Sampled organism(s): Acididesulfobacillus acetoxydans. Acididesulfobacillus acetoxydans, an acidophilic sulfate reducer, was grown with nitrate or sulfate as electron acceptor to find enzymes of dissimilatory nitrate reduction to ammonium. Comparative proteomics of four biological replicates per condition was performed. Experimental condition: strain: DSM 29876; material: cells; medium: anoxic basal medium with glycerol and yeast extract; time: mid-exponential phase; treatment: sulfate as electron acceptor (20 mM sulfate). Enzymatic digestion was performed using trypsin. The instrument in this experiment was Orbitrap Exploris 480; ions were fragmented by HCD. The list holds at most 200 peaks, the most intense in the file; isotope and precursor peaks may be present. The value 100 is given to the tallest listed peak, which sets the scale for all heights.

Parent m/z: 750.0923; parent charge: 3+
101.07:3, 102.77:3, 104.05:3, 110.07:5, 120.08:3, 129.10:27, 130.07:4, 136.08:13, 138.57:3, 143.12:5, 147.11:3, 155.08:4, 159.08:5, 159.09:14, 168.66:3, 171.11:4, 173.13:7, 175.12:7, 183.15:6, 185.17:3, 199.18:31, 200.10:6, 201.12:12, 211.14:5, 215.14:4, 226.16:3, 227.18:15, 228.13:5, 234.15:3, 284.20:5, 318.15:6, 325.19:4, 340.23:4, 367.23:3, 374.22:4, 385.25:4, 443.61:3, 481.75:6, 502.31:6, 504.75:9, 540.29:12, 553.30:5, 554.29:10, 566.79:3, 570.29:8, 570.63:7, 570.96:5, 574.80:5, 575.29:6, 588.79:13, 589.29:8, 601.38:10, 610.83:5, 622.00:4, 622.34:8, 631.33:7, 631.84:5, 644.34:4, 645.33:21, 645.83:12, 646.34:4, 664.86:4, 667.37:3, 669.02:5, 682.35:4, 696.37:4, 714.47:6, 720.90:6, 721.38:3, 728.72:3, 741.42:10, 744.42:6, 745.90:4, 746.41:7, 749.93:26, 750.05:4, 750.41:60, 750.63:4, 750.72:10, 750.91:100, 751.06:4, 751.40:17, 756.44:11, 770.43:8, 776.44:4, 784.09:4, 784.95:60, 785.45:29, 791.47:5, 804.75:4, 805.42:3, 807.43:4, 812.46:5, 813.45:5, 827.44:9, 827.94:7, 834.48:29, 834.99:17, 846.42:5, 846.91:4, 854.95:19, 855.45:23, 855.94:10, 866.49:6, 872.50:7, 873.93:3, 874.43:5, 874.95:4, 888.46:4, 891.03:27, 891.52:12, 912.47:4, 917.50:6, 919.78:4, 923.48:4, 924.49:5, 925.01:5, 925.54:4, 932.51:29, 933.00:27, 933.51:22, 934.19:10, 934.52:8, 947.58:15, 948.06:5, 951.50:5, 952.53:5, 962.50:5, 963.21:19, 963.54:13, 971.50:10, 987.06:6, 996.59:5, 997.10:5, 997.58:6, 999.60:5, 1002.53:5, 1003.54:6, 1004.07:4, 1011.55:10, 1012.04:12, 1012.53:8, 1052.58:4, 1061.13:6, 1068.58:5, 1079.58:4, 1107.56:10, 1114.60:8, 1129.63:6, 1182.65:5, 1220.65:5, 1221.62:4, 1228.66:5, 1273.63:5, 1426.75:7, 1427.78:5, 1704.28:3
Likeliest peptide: LLGTPLNLDEWALAHELKSK [0.99]
PTMs: none | Theoretical neutral mass: 2247.2263 Da | Mass error: +12.8 ppm | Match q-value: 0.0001 | Protein: Bifunctional ligase/repressor BirA (birA, A0A8S0VVP7) | Order not fixed by the main ion series: P5-L6, D9-E10, H15-K18
Peak identities: 110.07 [H immonium], 129.10 [y1-H2O], 147.11 [y1], 159.09 [W immonium], 199.18 [a2], 227.18 [b2], 234.15 [y2], 284.20 [b3], 367.23 [b4-H2O], 385.25 [b4], 741.42 [y6], 744.42 [precursor-NH3^3], 770.43 [y13^2], 812.46 [y7], 827.44 [y14^2], 827.94 [y14^2 M+1], 923.48 [y16-H2O^2], 925.54 [y8], 932.51 [y16^2], 996.59 [y9], 1002.53 [y18-H2O^2], 1011.55 [y18^2], 1182.65 [y10], 1426.75 [y12]